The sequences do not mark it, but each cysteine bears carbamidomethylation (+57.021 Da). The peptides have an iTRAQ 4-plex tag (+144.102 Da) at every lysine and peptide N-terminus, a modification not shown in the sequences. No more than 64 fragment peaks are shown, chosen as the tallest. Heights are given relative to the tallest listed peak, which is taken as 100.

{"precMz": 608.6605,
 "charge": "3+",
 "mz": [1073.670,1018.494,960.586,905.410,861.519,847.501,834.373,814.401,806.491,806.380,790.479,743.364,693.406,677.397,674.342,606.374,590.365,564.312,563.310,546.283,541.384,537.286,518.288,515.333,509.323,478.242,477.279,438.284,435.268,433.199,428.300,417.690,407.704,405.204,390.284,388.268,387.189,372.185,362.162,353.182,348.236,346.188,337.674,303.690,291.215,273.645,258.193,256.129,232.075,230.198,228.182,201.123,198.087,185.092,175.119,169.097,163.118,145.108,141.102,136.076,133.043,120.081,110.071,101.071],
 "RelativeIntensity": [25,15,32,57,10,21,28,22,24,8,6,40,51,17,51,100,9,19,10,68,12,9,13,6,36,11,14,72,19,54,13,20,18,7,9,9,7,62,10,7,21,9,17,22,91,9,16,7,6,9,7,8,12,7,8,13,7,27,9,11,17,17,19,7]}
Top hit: GCALQCAILSPAFK (0.99)
Chemical formula: C75[13C]6H134N20[15N]2O21S2 | Mass error: -4.4 ppm | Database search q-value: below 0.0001 | Order not fixed by the main ion series: G1-C2
Peaks accounted for: 291.215 y1, 438.284 y2, 509.323 y3, 606.374 y4, 303.690 y4²⁺, 693.406 y5, 806.491 y6, 362.162 b2, 433.199 b3, 546.283 b4, 674.342 b5, 834.373 b6, 905.410 b7, 1018.494 b8, 405.204 a3, 518.288 a4, 806.380 a6, 141.102 internal-PA-CO, 169.097 internal-PA, 185.092 internal-SP, 201.123 internal-LS, 232.075 internal-CA, 256.129 internal-SPA, 101.071 imm Q, 120.081 imm F, 133.043 imm C(cam), 145.108 cleaved tag

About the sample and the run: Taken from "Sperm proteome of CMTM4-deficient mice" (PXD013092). The sample was taken from Mus musculus. Recorded for this sample: material: sperm; itraq mix: Cmtm4 knockout and wild type. The protease used was trypsin. Source instrument: Q Exactive.